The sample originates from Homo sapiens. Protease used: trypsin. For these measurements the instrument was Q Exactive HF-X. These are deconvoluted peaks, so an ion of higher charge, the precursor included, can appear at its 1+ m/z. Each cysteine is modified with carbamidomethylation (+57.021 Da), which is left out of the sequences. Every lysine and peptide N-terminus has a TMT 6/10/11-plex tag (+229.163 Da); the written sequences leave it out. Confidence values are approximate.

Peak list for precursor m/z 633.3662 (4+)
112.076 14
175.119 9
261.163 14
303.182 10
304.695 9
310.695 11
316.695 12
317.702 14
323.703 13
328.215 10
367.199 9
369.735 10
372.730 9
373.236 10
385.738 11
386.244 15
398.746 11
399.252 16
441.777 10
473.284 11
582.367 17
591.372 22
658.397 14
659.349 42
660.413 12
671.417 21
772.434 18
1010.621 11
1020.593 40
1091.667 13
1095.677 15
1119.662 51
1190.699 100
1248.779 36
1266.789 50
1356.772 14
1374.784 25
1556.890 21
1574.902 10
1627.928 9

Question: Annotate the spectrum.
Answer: {"y1+": 175.119, "y3+": 303.182, "y5+": 473.284, "y7+": 659.349, "y8+": 772.434, "b5+": 1020.593, "a6+": 1091.667, "b6+": 1119.662, "b7+": 1190.699, "b9-H2O+": 1356.772, "b9+": 1374.784, "b11-H2O+": 1556.890, "b11+": 1574.902, "b12-H2O+": 1627.928}

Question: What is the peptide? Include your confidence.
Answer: SKMSQVAPSLSALIGEAVGAR [very high]